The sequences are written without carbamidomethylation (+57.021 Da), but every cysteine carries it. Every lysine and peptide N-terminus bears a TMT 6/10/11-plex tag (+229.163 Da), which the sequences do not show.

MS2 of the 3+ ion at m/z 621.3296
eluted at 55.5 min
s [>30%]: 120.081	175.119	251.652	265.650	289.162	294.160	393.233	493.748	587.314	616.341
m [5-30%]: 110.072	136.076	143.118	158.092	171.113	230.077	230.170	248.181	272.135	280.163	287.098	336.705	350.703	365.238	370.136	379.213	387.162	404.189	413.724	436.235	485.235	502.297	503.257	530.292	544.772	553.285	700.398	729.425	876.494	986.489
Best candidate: YHGLGNDFILVDNR
Match confidence: 99%
Modified residues: only the fixed ones; Theoretical neutral mass: 1860.9685 Da; Precursor error: -0.8 ppm; Intensity explained: 89%; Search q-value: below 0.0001; Observed mass: 1860.967 Da; Residues whose order the peaks leave open: none
Peak assignments: 289.16 y(2)+ | 493.75 b(7)++ | 294.16 b(3)++ | 616.34 y(5)+ | 587.31 b(3)+ | 265.65 b(2)++ | 175.12 y(1)+ | 120.08 immonium F | 393.23 b(1)+ | 230.17 intact tag | 530.29 b(2)+ | 272.14 y(2)-NH3+ | 729.43 y(6)+ | 110.07 immonium H | 503.26 y(4)+ | 436.24 b(6)++ | 379.21 b(5)++ | 485.24 b(7)-NH3++ | 986.49 b(7)+ | 350.70 b(4)++ | 158.09 y(1)-NH3+ | 136.08 immonium Y | 404.19 y(3)+ | 143.12 int GL-CO | 876.49 y(7)+ | 365.24 a(1)+ | 700.40 b(4)+ | 502.30 a(2)+ | 553.29 y(9)++ | 230.08 int ND | 287.10 int GND | 387.16 y(3)-NH3+ | 171.11 int GL | 544.77 y(9)-NH3++

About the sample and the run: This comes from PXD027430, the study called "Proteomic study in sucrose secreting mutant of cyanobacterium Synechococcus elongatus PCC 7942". The sample was obtained from Synechococcus elongatus PCC 7942 = FACHB-805. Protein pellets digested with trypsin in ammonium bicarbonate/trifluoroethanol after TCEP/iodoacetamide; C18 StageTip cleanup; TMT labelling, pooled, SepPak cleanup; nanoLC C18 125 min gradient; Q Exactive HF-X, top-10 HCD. Sample conditions: strain: PCC 7942. Peptides were produced with trypsin as the protease.